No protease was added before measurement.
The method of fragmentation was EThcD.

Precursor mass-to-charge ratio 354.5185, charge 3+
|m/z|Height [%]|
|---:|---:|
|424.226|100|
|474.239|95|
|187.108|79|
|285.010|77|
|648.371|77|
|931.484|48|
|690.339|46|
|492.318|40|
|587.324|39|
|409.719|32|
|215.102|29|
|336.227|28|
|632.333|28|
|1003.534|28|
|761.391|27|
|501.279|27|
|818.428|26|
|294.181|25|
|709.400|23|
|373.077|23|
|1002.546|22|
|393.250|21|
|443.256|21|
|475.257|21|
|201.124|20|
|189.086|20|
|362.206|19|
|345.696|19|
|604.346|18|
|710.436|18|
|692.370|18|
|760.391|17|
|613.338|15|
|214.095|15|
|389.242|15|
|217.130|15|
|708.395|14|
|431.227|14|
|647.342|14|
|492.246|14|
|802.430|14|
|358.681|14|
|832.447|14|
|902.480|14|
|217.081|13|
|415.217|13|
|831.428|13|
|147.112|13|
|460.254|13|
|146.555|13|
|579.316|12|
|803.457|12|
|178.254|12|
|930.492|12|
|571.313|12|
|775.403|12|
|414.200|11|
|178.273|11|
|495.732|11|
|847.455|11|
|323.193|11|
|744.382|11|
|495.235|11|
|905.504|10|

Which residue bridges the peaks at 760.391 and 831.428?
Observed 71.037, residue mass 71.037, matched to alanine (A).

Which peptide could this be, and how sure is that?
DVAQRCKEL
Confidence: 0.99

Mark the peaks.
187.11 -> a2, 215.10 -> b2, 389.24 -> y3, 409.72 -> c7++, 414.20 -> b4, 415.22 -> y7-H2O++, 424.23 -> y7++, 431.23 -> c4, 474.24 -> c8++, 492.25 -> y4, 587.32 -> c5, 632.33 -> z5, 690.34 -> c6, 760.39 -> z6, 818.43 -> c7, 831.43 -> z7, 847.46 -> y7, 930.49 -> z8